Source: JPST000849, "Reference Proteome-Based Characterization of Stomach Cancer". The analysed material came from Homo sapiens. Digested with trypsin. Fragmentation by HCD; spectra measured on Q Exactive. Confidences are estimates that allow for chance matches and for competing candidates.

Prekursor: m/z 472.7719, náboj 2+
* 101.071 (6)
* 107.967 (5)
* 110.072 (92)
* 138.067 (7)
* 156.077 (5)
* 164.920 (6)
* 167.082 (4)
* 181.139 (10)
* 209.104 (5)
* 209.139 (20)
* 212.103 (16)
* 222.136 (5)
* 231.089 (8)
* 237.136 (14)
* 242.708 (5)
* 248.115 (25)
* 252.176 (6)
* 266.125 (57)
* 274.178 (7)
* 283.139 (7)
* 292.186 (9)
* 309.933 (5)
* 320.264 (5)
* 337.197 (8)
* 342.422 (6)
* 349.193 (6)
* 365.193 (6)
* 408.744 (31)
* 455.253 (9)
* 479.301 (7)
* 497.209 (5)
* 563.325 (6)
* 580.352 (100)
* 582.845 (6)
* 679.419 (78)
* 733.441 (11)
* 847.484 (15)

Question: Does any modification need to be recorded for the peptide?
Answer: Yes, modified as follows: a heavy SILAC label on R9.

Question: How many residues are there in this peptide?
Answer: 9 amino acid residues.

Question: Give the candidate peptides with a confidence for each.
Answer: GAHVTINAR[+6.0201]
Posterior probability: 99%
Alternatives: none found

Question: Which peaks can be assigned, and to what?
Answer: a2 101.071, imm. H 110.072, y1 181.139, internal AH 209.104, internal HV-CO 209.139, internal HV 237.136, b3-H2O 248.115, y2 252.176, b3 266.125, a4 337.197, y3-NH3 349.193, b4 365.193, y7++ 408.744, y4 479.301, y5-NH3 563.325, y5 580.352, y6 679.419

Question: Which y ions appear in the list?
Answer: y1, y2, y4, y5, y6 and y7.

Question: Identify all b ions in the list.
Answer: b3 and b4.

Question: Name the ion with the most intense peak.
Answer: Ion: y5. m/z: 580.352. Corresponds to the last 5 residues (TINAR), charge 1+.